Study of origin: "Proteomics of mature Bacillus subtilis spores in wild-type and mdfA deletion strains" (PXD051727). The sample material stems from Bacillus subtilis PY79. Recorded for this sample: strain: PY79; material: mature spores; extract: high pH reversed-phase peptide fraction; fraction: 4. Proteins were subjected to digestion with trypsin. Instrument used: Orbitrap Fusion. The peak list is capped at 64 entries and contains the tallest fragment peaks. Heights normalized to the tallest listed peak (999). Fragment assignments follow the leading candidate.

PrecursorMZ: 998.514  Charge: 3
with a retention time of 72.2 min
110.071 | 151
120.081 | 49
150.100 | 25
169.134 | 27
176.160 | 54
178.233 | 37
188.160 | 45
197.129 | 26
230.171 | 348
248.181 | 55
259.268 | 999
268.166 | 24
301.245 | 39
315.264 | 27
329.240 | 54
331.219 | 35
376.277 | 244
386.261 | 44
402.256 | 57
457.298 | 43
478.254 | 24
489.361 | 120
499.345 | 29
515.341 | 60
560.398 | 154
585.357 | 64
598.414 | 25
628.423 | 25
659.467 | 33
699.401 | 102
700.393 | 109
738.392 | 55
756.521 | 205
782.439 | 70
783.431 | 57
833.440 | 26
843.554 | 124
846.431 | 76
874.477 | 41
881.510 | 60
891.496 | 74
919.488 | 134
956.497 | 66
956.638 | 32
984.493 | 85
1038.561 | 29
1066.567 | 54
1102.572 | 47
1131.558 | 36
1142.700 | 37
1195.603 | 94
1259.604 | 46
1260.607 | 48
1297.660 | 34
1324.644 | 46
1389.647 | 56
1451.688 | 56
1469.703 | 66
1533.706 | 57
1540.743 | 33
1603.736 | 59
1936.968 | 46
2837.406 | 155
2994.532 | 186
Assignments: 376.277 y1 | 489.361 y2 | 560.398 y3 | 659.467 y4 | 756.521 y5 | 843.554 y6 | 956.638 y7 | 1142.700 y9 | 329.240 b1 | 386.261 b2 | 457.298 b3 | 585.357 b4 | 699.401 b5 | 846.431 b6 | 1259.604 b9 | 1603.736 b13 | 1324.644 y23-NH3++ | 782.439 b6-CH4SO | 1066.567 b8-CH4SO | 1195.603 b9-CH4SO | 301.245 a1 | 268.166 internal-PVA | 110.071 immonium H | 120.081 immonium F | 230.171 intact tag | 1260.607 b9 isotope
Sequences that fit:
1. [TMT6plex]-VGAQNM[Oxidation]HFEESGAFTGEISPVALK[TMT6plex] | fairly confident, 90%
Modified residues: a TMT 6/10/11-plex tag on the N-terminus, oxidation on M6 and a TMT 6/10/11-plex tag on K24
Explained intensity: 44%
Backbone bonds with an ion: 16 of 23
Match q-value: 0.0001
Organism: Bacillus subtilis
Order not shown by the fragments: H7-E9, E10-A13, F14-T15, G16-E17